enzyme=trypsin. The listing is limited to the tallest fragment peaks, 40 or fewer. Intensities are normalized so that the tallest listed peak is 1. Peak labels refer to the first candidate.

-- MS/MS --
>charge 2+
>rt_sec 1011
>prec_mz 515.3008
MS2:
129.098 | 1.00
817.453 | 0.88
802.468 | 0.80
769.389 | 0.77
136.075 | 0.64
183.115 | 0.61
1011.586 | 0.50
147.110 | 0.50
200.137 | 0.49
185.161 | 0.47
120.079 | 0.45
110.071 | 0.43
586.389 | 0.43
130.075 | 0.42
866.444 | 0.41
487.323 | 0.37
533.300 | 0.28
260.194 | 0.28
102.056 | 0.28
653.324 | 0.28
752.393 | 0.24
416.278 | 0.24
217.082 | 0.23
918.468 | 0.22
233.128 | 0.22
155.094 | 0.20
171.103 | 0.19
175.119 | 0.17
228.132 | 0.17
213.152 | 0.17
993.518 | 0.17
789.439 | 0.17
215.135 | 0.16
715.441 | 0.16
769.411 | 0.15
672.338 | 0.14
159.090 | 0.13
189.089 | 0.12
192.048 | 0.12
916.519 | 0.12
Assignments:
- 147.110: y1
- 260.194: y2
- 416.278: y4
- 487.323: y5
- 586.389: y6
- 715.441: y7
- 802.468: y8
- 228.132: b2
- 653.324: b7-H2O
- 752.393: b8-H2O
- 866.444: b9-NH3
- 200.137: a2
- 102.056: Imm-E
Best match: QVSEVAGVLK - high
Calculated monoisotopic mass: 1028.5866 Da
Bond coverage: 7 of 9
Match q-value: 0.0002
Neutral mass: 1028.587 Da
Order not fixed by the main ion series: Q1-V2, G7-V8